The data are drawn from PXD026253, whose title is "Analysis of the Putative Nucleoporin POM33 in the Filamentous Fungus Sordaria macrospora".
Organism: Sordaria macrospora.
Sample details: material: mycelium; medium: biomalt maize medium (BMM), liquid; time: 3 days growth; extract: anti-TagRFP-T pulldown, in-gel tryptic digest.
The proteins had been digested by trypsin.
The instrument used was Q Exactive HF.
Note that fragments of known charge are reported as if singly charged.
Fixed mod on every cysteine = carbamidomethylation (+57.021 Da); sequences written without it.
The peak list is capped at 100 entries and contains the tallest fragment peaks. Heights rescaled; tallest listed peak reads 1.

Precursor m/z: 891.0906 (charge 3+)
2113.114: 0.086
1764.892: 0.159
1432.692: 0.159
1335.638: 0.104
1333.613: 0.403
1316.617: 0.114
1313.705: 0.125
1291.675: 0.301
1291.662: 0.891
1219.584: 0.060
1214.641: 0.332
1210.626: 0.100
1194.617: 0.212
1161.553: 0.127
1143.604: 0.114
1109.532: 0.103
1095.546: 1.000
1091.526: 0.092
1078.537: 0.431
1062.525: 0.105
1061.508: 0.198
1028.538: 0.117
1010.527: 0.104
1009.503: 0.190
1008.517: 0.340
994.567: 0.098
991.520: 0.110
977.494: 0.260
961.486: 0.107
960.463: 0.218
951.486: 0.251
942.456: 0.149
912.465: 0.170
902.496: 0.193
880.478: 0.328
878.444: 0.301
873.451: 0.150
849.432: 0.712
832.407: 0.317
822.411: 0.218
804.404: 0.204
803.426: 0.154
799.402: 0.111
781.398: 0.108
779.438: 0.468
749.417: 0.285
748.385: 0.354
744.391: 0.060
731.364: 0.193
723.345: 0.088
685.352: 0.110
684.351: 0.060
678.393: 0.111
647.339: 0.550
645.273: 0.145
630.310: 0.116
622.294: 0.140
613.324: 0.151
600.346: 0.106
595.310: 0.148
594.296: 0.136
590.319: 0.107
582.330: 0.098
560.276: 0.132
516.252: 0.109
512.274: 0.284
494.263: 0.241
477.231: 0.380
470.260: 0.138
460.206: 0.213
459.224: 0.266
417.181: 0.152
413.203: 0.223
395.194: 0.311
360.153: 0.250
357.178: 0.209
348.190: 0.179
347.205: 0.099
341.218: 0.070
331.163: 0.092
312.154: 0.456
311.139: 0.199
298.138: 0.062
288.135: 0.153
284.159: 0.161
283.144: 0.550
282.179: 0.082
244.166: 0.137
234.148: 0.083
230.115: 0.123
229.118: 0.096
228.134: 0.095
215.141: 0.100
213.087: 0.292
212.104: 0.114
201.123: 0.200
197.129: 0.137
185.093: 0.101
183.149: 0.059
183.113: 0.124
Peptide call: no peptide assigned